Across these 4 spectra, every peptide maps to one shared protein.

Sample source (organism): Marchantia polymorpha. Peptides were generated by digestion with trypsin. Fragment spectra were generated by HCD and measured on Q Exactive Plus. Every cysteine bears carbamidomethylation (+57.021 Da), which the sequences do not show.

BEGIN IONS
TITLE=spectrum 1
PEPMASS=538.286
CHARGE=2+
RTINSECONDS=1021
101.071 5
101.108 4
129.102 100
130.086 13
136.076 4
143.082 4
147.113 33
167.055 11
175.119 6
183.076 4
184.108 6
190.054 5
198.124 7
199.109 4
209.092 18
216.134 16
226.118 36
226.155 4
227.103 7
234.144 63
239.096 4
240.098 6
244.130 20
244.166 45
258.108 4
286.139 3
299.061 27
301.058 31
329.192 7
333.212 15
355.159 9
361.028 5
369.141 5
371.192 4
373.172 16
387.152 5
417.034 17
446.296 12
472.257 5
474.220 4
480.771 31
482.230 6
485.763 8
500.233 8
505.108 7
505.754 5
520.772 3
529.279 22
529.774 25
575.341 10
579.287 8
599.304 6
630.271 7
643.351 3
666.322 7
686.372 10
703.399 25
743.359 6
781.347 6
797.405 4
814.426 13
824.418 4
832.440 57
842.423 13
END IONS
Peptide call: DKEQELVSK
Confidence: 0.99
Identified fragments: 147.113 is y1, 234.144 is y2, 333.212 is y3, 446.296 is y4, 575.341 is y5, 703.399 is y6, 832.440 is y7, 480.771 is y8^2, 244.130 is b2, 373.172 is b3, 630.271 is b5, 743.359 is b6, 842.423 is b7, 129.102 is y1-H2O, 130.086 is y1-NH3, 686.372 is y6-NH3, 814.426 is y7-H2O, 472.257 is y8-NH3^2, 226.118 is b2-H2O, 227.103 is b2-NH3, 355.159 is b3-H2O, 824.418 is b7-H2O, 216.134 is a2, 529.279 is prec-H2O^2, 529.774 is prec-NH3^2, 240.098 is internal EQ-H2O, 258.108 is internal EQ, 369.141 is internal EQE-H2O, 371.192 is internal QEL, 387.152 is internal EQE, 500.233 is internal EQEL, 101.071 is Imm-Q, 101.108 is Imm-K

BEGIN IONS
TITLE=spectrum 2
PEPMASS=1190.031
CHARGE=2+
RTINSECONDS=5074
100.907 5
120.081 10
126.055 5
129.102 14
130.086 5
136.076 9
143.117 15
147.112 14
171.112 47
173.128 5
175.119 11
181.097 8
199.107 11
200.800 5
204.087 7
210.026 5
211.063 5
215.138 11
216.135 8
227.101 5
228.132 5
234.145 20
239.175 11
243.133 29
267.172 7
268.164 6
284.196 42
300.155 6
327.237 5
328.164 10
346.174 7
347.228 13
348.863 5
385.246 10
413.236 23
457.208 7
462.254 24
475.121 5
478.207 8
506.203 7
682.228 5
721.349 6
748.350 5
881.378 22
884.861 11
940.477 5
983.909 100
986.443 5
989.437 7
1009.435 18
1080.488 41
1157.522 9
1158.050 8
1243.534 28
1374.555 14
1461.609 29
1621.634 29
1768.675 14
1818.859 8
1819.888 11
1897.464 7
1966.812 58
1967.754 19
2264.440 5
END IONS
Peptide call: AVLEPTFCSMYAQCCVDLSK
Confidence: 0.99
Identified fragments: 147.112 is y1, 234.145 is y2, 347.228 is y3, 462.254 is y4, 721.349 is y6, 881.378 is y7, 1009.435 is y8, 1080.488 is y9, 1243.534 is y10, 1461.609 is y12, 1621.634 is y13, 884.861 is y14^2, 1966.812 is y16, 983.909 is y16^2, 171.112 is b2, 284.196 is b3, 413.236 is b4, 129.102 is y1-H2O, 130.086 is y1-NH3, 216.135 is y2-H2O, 143.117 is a2, 385.246 is a4, 181.097 is internal PT-H2O, 199.107 is internal PT, 215.138 is internal LE-CO, 227.101 is internal EP, 243.133 is internal LE, 328.164 is internal PTF-H2O, 346.174 is internal PTF, 506.203 is internal PTFC, 120.081 is Imm-F, 136.076 is Imm-Y

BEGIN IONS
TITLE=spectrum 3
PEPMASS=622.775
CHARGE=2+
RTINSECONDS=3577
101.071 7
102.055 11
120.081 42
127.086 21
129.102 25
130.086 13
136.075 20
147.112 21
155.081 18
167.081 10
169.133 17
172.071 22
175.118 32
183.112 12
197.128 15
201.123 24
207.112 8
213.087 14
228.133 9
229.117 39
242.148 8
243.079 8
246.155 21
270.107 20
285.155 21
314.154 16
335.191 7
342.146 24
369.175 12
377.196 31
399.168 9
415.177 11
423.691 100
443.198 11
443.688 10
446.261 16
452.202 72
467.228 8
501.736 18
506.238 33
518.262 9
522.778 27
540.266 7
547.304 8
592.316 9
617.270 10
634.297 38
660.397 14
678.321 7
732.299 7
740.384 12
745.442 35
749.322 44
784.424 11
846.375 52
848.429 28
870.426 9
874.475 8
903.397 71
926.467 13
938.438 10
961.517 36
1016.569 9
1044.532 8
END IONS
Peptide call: [-17.0265]-QMVGPDQEMAR
Confidence: 0.99
Identified fragments: 175.118 is y1, 246.155 is y2, 377.196 is y3, 506.238 is y4, 634.297 is y5, 749.322 is y6, 846.375 is y7, 423.691 is y7^2, 903.397 is y8, 452.202 is y8^2, 501.736 is y9^2, 243.079 is b2, 342.146 is b3, 399.168 is b4, 617.270 is y5-NH3, 732.299 is y6-NH3, 415.177 is y7-NH3^2, 443.198 is y8-H2O^2, 443.688 is y8-NH3^2, 314.154 is a3, 127.086 is internal GP-CO, 155.081 is internal GP, 213.087 is internal PD, 270.107 is internal GPD, 369.175 is internal VGPD, 101.071 is Imm-Q, 102.055 is Imm-E
Probably co-isolated: NGLSEPISITSK, 2+, precursor 623.34. Ions: 147.112 is y1, 172.071 is b2, 285.155 is b3, 335.191 is y3, 745.442 is y7, 961.517 is y9

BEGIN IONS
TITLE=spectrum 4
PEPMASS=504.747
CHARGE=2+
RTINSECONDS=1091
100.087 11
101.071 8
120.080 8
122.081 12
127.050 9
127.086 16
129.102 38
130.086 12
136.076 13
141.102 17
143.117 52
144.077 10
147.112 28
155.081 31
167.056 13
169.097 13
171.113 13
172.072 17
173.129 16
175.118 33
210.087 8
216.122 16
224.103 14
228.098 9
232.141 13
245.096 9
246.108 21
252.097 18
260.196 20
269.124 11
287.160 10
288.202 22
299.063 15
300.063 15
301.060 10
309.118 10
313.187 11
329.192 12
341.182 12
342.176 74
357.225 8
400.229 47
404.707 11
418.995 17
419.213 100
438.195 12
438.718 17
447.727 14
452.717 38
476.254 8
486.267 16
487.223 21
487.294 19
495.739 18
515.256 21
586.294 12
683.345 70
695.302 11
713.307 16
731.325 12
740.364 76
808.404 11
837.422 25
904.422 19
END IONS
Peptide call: NGPGPADAGPR
Confidence: 0.99
Identified fragments: 175.118 is y1, 329.192 is y3, 400.229 is y4, 515.256 is y5, 586.294 is y6, 683.345 is y7, 342.176 is y7^2, 740.364 is y8, 837.422 is y9, 419.213 is y9^2, 447.727 is y10^2, 172.072 is b2, 269.124 is b3, 438.718 is y10-H2O^2, 252.097 is b3-NH3, 309.118 is b4-NH3, 144.077 is a2, 495.739 is prec-H2O^2, 127.086 is internal GP-CO, 141.102 is internal PA-CO, 155.081 is internal GP, 169.097 is internal PA, 438.195 is internal PGPAD

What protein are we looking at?
MI domain-containing protein (AXG93_960s1220, A0A176VG49).

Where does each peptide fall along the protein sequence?
AVLEPTFCSMYAQCCVDLSK (290-309), QMVGPDQEMAR (350-360), NGPGPADAGPR (634-644), DKEQELVSK (727-735).

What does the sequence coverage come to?
Covered: 51 of 890 residues = 6%.